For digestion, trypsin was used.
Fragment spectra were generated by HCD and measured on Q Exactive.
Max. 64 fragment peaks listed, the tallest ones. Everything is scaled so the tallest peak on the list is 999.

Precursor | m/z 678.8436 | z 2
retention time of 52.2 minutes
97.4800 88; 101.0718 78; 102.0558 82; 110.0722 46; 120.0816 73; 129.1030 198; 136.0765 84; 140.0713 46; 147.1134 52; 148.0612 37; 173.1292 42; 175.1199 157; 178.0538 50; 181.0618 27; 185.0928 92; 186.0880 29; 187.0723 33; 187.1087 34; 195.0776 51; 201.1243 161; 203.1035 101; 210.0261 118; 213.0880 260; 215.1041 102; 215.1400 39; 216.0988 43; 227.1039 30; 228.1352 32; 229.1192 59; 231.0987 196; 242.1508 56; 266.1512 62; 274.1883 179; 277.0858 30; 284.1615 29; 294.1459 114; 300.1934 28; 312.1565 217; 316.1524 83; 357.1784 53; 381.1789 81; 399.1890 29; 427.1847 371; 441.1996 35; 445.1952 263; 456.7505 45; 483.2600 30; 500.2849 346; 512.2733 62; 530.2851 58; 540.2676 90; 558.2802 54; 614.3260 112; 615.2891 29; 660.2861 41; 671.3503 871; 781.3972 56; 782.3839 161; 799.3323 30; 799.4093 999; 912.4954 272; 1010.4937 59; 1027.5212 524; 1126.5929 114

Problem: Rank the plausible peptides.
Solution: ETVDIQGNPEVR (confidence 99%)

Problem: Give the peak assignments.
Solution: 101.0718 = imm(Q) | 102.0558 = a1+ | 173.1292 = internal TV-CO | 175.1199 = y1+ | 186.0880 = internal QG | 187.1087 = internal VD-CO | 201.1243 = internal TV | 203.1035 = a2+ | 213.0880 = b2-H2O+ | 215.1041 = internal VD | 227.1039 = internal PE | 229.1192 = internal DI | 231.0987 = b2+ | 242.1508 = internal IQ | 274.1883 = y2+ | 312.1565 = b3-H2O+ | 316.1524 = internal TVD | 357.1784 = internal DIQ | 427.1847 = b4-H2O+ | 445.1952 = b4+ | 456.7505 = y8++ | 483.2600 = y4-NH3+ | 500.2849 = y4+ | 530.2851 = a5+ | 540.2676 = b5-H2O+ | 558.2802 = b5+ | 614.3260 = y5+ | 671.3503 = y6+ | 781.3972 = y7-H2O+ | 782.3839 = y7-NH3+ | 799.4093 = y7+ | 912.4954 = y8+ | 1010.4937 = y9-NH3+ | 1027.5212 = y9+ | 1126.5929 = y10+

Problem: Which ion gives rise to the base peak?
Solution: The signal at m/z 799.4093 is annotated y7+: the last 7 residues (QGNPEVR), charge 1+.

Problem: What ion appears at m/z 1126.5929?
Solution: You are looking at y10+ at m/z 1126.5929, which corresponds to the last 10 residues (VDIQGNPEVR), charge 1+.

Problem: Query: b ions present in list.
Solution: b2, b4 and b5.

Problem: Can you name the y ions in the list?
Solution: y1, y2, y4, y5, y6, y7, y8, y9 and y10.